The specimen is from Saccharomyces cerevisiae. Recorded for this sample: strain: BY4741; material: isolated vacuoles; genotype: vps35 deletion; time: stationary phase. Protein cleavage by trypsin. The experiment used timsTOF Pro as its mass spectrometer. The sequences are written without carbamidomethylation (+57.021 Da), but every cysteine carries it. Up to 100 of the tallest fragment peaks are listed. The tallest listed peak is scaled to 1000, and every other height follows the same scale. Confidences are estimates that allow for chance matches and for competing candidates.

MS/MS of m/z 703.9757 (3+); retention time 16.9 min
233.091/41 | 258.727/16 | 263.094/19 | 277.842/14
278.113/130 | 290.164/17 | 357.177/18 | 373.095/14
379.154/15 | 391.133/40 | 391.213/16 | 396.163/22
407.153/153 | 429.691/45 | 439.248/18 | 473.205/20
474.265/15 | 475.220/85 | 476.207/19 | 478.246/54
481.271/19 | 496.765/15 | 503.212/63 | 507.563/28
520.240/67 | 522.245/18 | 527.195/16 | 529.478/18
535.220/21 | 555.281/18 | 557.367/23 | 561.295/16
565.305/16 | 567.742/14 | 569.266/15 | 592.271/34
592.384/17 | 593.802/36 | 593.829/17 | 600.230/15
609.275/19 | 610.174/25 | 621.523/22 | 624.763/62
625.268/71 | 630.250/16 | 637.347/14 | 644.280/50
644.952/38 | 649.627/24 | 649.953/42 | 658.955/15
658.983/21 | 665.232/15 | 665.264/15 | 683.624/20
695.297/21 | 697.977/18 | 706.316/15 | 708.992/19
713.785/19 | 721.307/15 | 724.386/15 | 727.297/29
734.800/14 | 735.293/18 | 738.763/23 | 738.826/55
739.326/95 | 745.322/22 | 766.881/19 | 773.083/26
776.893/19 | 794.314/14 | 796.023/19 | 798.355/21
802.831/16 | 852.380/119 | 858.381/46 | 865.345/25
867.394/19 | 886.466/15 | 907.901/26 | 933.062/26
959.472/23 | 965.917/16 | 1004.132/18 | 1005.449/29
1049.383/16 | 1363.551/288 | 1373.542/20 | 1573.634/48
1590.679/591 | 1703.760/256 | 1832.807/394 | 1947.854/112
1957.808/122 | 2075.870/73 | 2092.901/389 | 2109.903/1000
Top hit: YNELNLDNEFHEDSGWK
Probability correct: 99%
Lower-ranked matches: none close
Modified residues: none; Error: -1.1 ppm; Backbone bonds with an ion: 11 of 16; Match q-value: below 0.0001; From protein: Transmembrane 9 superfamily member 2 (TMN2, Q04562); Stretches of unproven order: Y1-N2, D13-K17
Assignments: parent 2109.903, y13 1590.679, y15 1832.807, y11 1363.551, y14 1703.760, b3 407.153, b2 278.113, y14^2 852.380, y12^2+i 739.326, y10^2+i 625.268, b4 520.240, b4-17 503.212, y10^2 624.763, y12^2 738.826, y13-17 1573.634, y7 858.381, y7^2 429.691, y5 592.271, y8 1005.449, y15-18^2 907.901, b11^2 695.297, internal-NEL 357.177, parent-18^3 697.977, a3 379.154, y6 721.307, y9^2 567.742